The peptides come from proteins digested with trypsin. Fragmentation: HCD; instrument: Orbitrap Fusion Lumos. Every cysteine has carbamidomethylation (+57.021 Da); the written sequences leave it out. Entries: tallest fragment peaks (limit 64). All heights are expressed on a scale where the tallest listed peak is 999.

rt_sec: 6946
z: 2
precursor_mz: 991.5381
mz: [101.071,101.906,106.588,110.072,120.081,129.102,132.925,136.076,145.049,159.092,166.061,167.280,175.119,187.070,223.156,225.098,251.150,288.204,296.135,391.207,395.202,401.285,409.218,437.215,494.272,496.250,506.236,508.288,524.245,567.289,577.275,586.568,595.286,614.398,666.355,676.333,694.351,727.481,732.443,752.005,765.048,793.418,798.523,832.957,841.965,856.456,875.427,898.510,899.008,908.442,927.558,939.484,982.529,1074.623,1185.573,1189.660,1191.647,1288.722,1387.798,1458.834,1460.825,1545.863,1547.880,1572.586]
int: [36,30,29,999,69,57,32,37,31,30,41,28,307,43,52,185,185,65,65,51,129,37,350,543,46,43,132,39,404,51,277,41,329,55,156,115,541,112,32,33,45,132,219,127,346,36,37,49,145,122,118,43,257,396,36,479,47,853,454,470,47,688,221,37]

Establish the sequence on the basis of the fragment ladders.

Precursor at m/z 991.5381 and 2+, hence neutral mass 1981.062 Da.

y-ion ladder, read starting at the C-terminus, from H2O plus a proton (19.018):
y1 175.119: +156.101 = R
y2 288.204: +113.085 = L/I
y3 401.285: +113.081 = L/I
y5 614.398: +213.113 = a gap that fits G + R, or N + V (order open)
y6 727.481: +113.083 = L/I
y7 798.523: +71.042 = A
y8 927.558: +129.035 = E
y9 1074.623: +147.065 = F
y10 1189.660: +115.037 = D
y11 1288.722: +99.062 = V
y12 1387.798: +99.076 = V
y13 1458.834: +71.036 = A
y14 1545.863: +87.029 = S
Delta mass, final y ion to intact peptide (MH+): 436.21 = a stretch of undetermined residues

We read the b series from the N-terminus, starting from a proton (1.007):
b(n) 187.070: +186.063 = a gap that fits W, or A + D, or E + G (order open)
b(n) 437.215: +250.145 = a gap that fits H + L/I (order open)
b(n) 524.245: +87.030 = S
b(n) 595.286: +71.041 = A
b(n) 694.351: +99.065 = V
b(n) 793.418: +99.067 = V
b(n) 908.442: +115.024 = D

Putting the steps together: <gap 186.063><gap 250.145>SAVVDFEAL<gap 213.113>LLR. This is not a full sequence. Any L could be I.

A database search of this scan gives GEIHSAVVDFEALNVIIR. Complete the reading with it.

GE accounts for the 186.063 gap (calc. 186.064).
IH accounts for the 250.145 gap (calc. 250.143).
NV accounts for the 213.113 gap (calc. 213.111).
Total: 1981.063 Da calculated, 1981.062 Da from the precursor.

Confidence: 0.99
Fragment ions: [(110.072, "H immonium"), (120.081, "F immonium"), (175.119, "y(1)+"), (187.070, "b(2)+"), (223.156, "internal IH-CO"), (225.098, "internal HS"), (251.150, "internal IH"), (288.204, "y(2)+"), (296.135, "internal HSA"), (395.202, "internal HSAV"), (401.285, "y(3)+"), (409.218, "a(4)+"), (437.215, "b(4)+"), (496.250, "a(5)+"), (506.236, "b(5)-H2O+"), (524.245, "b(5)+"), (567.289, "a(6)+"), (577.275, "b(6)-H2O+"), (595.286, "b(6)+"), (614.398, "y(5)+"), (666.355, "a(7)+"), (676.333, "b(7)-H2O+"), (694.351, "b(7)+"), (727.481, "y(6)+"), (793.418, "b(8)+"), (798.523, "y(7)+"), (832.957, "y(15)-H2O++"), (841.965, "y(15)++"), (898.510, "y(16)++"), (908.442, "b(9)+"), (927.558, "y(8)+"), (982.529, "prec-H2O++"), (1074.623, "y(9)+"), (1189.660, "y(10)+"), (1288.722, "y(11)+"), (1387.798, "y(12)+"), (1458.834, "y(13)+"), (1545.863, "y(14)+")]